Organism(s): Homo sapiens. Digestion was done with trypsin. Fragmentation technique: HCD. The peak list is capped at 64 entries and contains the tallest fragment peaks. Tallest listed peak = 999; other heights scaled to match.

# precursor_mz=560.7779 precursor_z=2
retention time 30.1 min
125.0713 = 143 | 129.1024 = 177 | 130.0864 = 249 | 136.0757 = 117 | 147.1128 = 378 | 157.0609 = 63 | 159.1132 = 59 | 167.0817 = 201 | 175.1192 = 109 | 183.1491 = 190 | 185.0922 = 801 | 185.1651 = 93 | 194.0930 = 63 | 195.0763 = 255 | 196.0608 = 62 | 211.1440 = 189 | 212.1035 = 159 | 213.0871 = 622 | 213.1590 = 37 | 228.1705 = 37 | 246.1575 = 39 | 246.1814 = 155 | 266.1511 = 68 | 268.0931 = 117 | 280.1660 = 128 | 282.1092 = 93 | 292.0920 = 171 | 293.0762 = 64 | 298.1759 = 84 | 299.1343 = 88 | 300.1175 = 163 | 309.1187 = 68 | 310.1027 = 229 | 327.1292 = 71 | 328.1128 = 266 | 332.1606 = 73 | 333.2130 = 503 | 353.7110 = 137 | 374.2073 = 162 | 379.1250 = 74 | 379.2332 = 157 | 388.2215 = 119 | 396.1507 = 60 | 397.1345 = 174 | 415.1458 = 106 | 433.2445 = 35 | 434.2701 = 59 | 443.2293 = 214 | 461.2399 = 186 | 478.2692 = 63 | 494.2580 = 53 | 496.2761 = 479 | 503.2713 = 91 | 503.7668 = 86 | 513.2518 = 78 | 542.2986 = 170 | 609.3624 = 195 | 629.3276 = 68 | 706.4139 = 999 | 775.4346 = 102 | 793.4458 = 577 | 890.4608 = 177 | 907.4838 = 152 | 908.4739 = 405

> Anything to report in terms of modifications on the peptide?
Yes, the peptide has deamidation on N3.

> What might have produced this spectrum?
DPN[Deamidated]SPLYSVK
Chance of being right: 0.99

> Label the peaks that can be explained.
706.4139 → y6
185.0922 → a2
213.0871 → b2
793.4458 → y7
333.2130 → y3
496.2761 → y4
908.4739 → y8
147.1128 → y1
328.1128 → b3
195.0763 → b2-H2O
130.0864 → y1-NH3
310.1027 → b3-H2O
609.3624 → y5
183.1491 → int. PL-CO
211.1440 → int. PL
461.2399 → int. SPLY
129.1024 → y1-H2O
890.4608 → y8-H2O
397.1345 → b4-H2O
300.1175 → a3
374.2073 → int. PLY
246.1814 → y2
353.7110 → y6 2+
280.1660 → int. SPL-H2O
388.2215 → y7-H2O 2+
136.0757 → immonium Y
415.1458 → b4
775.4346 → y7-H2O
503.2713 → y9 2+
298.1759 → int. SPL
478.2692 → y4-H2O
494.2580 → y9-H2O 2+
228.1705 → y2-H2O

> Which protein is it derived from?
ATP-dependent RNA helicase DDX19A (DDX19A, Q9NUU7), residues 82 to 91; the same sequence is also encoded elsewhere (other genes: 1).

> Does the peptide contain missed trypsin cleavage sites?
No site was missed.

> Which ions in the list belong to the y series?
y1, y2, y3, y4, y5, y6, y7, y8 and y9.

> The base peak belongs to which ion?
m/z 706.4139 represents y6, namely the last 6 residues (PLYSVK), charge 1+.